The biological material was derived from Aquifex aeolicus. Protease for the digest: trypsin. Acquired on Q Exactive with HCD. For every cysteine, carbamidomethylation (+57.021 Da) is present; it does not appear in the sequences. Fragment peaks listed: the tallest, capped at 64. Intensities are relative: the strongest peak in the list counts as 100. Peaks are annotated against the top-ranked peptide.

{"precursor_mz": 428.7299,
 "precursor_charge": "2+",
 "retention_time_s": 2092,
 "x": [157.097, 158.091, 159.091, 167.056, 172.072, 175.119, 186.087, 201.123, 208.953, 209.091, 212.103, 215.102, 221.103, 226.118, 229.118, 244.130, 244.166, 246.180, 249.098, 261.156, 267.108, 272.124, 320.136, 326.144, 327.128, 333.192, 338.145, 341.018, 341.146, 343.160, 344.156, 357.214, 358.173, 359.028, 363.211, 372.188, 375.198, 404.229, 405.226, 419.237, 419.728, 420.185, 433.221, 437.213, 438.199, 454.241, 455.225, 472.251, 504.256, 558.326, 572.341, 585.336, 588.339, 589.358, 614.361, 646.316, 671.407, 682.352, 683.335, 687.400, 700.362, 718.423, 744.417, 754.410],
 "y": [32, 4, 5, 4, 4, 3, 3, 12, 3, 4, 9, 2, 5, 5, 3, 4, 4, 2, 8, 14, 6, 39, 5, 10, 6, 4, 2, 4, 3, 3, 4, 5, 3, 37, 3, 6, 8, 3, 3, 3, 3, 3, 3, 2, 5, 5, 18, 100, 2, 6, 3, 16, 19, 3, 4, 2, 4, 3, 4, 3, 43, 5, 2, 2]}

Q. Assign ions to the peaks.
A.
261.156	y2
375.198	y3
472.251	y4
585.336	y5
700.362	y6
157.097	b2
272.124	b3
358.173	y3-17
454.241	y4-18
455.225	y4-17
682.352	y6-18
683.335	y6-17
244.130	a3
419.728	precursor-18^2
201.123	internal DL-28
212.103	internal PN
215.102	internal VD
229.118	internal DL
326.144	internal PNN

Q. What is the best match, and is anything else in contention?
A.
1. GVDLPNNK | very strong